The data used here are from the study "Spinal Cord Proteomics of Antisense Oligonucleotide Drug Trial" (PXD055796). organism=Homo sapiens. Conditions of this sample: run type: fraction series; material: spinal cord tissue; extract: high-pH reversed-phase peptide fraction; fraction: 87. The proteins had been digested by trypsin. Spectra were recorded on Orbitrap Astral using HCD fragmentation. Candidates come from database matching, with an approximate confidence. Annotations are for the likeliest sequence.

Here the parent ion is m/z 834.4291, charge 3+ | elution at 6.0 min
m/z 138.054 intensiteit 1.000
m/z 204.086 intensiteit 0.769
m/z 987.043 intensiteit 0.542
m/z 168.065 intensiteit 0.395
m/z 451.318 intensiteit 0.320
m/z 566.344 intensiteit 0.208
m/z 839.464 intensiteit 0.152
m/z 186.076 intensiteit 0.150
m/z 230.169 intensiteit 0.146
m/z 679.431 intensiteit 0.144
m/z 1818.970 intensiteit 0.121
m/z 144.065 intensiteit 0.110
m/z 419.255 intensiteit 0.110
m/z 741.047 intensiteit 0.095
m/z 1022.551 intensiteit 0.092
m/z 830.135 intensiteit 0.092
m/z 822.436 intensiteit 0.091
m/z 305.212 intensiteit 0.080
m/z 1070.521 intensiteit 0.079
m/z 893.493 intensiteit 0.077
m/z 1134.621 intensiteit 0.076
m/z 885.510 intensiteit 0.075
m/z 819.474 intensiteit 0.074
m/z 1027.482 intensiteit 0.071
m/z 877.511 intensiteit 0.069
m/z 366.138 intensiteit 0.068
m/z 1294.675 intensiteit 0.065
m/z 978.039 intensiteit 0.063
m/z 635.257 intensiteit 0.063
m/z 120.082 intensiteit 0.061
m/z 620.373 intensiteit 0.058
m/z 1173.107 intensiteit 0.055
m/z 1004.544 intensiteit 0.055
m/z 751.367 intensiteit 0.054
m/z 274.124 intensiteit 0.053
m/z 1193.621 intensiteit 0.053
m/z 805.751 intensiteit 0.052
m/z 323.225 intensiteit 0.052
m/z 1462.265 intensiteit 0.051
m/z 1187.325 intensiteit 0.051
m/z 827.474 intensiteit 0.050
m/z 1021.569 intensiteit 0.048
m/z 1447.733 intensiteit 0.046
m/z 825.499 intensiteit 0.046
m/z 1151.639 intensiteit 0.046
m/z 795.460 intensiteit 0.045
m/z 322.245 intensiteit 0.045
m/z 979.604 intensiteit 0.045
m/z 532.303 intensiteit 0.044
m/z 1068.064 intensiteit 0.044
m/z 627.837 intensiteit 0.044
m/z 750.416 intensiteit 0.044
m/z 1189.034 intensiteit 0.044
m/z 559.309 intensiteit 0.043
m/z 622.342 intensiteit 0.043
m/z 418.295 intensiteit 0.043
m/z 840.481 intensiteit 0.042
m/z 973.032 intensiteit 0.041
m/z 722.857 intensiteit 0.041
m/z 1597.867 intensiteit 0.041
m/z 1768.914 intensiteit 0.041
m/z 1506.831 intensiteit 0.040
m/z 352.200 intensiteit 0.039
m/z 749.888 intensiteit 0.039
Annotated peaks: 451.32 y1 +K[TMTpro]; 566.34 y2 +D; 679.43 y3 +I; 839.46 y4 +C[Carbamidomethyl]; 1151.64 y7 +AQI; 419.26 b1 +[TMTpro]-N; 822.44 y4-NH3; 1134.62 y7-NH3; 138.05 ox HexNAc fragment; 144.07 ox HexNAc fragment; 168.07 ox HexNAc-2H2O; 186.08 ox HexNAc-H2O; 204.09 ox HexNAc; 366.14 ox HexHexNAc; 885.51 Y0++; 987.04 Y1++; 274.12 int. IC[Carbamidomethyl]; 305.21 intact tag
Potential peptides:
  [TMTpro]-N[Glycan:HexNAc2Hex2]VTAQIC[Carbamidomethyl]IDK[TMTpro] selected as M+1, probable, 90%
Mods: a TMTpro tag on the N-terminus, an N-glycan of composition HexNAc2Hex2 on N1, carbamidomethylation on C7 and a TMTpro tag on K10
Molecular formula: C92[13C]14H180N18[15N]4O43S
Monoisotopic mass: 2499.2646 Da
Share of listed intensity explained: 62%
Cleavages seen: 6 of 9
Order not shown by the fragments: V2-T3, A4-I6